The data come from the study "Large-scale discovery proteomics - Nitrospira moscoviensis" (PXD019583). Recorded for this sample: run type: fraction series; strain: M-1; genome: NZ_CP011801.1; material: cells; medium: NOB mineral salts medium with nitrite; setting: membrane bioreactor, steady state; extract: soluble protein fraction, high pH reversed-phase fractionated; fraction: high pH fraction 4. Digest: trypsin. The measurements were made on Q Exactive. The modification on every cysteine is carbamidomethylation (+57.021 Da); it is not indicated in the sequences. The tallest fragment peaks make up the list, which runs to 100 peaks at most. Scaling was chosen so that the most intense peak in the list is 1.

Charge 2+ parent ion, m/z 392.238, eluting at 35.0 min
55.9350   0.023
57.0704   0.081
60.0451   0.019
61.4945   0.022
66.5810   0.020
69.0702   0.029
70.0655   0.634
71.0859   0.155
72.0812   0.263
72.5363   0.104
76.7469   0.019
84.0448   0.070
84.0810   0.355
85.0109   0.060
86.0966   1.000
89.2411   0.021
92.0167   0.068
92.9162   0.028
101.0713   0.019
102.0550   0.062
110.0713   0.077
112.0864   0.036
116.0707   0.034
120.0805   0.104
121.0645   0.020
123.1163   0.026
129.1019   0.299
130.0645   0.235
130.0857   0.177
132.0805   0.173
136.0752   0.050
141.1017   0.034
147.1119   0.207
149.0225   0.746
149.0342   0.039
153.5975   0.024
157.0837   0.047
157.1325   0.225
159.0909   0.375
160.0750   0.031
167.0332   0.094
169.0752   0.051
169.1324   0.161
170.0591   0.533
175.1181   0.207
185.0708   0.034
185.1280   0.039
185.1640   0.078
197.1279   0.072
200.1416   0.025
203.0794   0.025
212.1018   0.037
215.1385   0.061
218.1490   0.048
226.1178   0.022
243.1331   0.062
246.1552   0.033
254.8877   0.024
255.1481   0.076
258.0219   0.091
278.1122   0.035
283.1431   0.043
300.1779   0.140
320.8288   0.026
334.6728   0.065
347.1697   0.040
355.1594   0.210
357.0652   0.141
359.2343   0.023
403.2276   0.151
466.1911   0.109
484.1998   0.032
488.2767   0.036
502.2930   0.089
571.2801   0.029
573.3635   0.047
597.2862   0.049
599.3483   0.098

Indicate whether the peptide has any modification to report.
The answer is no.

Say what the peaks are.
[(86.0966, "L/I immonium"), (70.0655, "P immonium"), (72.0812, "V immonium"), (157.1325, "a2"), (175.1181, "y1"), (403.2276, "y3"), (300.1779, "y5++"), (599.3483, "y5"), (502.2930, "y4"), (185.1280, "b2"), (112.0864, "R-NH3 immonium")]

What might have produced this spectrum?
- ALPVLDR | strong

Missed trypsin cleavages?
None were missed.

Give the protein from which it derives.
Putative Heavy metal efflux pump, CzcA family, Acriflavine resistance protein B (NITMOv2_2410, A0A0K2GCY9), residues 292 to 298 (not unique: other genes encoding it, 1).